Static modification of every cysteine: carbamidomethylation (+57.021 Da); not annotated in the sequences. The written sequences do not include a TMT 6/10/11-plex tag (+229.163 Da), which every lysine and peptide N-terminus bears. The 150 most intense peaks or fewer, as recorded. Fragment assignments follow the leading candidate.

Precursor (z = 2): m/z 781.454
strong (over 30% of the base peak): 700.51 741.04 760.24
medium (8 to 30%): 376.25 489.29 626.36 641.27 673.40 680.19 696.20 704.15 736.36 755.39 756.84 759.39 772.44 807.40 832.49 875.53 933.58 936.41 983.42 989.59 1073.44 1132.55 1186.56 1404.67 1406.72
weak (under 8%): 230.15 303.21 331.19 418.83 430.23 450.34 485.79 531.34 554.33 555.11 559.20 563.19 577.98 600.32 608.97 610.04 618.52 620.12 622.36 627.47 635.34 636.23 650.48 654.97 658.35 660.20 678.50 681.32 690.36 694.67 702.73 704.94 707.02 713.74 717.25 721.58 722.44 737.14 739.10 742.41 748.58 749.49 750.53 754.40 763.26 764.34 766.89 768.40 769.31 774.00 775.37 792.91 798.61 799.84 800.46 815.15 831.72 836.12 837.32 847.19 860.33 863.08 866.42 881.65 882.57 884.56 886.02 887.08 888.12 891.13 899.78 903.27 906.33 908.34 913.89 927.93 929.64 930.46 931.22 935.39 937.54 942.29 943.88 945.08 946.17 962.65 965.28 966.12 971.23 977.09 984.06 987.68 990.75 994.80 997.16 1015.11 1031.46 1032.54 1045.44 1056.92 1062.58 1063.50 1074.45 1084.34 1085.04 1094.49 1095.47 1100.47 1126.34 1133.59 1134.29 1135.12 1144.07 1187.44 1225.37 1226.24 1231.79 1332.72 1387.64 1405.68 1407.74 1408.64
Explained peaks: 331.19 (b1) | 376.25 (y1) | 430.23 (b2) | 489.29 (y2) | 531.34 (b3) | 626.36 (y3) | 627.47 (y3 13C) | 755.39 (y4) | 772.44 (parent-18(2+)) | 807.40 (b5) | 866.42 (y5-18) | 936.41 (b6) | 937.54 (b6 13C) | 1031.46 (y6) | 1032.54 (y6 13C) | 1073.44 (b7) | 1074.45 (b7 13C) | 1132.55 (y7) | 1133.59 (y7 13C) | 1186.56 (b8) | 1187.44 (b8 13C)
Top hit: TVTFEEHIK 99%
Modifications: only the fixed ones | Explained intensity: 20% | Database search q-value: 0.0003 | Organism: Homo sapiens | Observed mass: 1560.893 Da | Stretches of unproven order: F4-E5

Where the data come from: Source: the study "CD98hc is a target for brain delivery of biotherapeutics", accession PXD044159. Sample source (organism): Homo sapiens. The enzyme used for digestion was trypsin. Instrument: Orbitrap Fusion, CID. MS2 resolution: low (0.5 m/z tolerance).